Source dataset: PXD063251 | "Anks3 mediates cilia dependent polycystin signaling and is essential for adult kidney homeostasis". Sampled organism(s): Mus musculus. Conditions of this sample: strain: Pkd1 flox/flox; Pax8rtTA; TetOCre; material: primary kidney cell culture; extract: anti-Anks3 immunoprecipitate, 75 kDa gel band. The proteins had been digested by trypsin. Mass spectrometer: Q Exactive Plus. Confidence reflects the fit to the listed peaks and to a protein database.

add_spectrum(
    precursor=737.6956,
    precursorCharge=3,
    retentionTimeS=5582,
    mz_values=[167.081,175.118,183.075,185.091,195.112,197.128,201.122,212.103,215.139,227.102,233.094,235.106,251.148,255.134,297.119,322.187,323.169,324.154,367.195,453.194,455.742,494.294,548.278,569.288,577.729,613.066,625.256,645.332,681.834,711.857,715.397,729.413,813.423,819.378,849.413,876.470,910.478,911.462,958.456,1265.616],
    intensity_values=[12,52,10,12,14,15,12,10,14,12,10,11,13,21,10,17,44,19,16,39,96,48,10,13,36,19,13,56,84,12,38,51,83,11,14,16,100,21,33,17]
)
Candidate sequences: {"EANPAPTPAPPEEPPAPPEFR": "strong, 90%"}
Mods: none | Precursor mass error: +0.3 ppm | Bonds covered: 8 of 20 | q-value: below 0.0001 | Neutral mass: 2210.065 Da | Order not fixed by the main ion series: E1-A9, P11-E13, P15-A16, P18-E19
Peak labels:
* 175.118 = y1+
* 183.075 = b2-H2O+
* 195.112 = internal PP
* 212.103 = internal NP
* 227.102 = internal PE
* 297.119 = b3-H2O+
* 322.187 = y2+
* 323.169 = y5++
* 324.154 = internal PPE
* 367.195 = internal PAPT
* 453.194 = internal PPEE
* 455.742 = y8++
* 548.278 = y4+
* 645.332 = y5+
* 681.834 = y12++
* 813.423 = y7+
* 849.413 = b9+
* 910.478 = y8+
* 1265.616 = y11+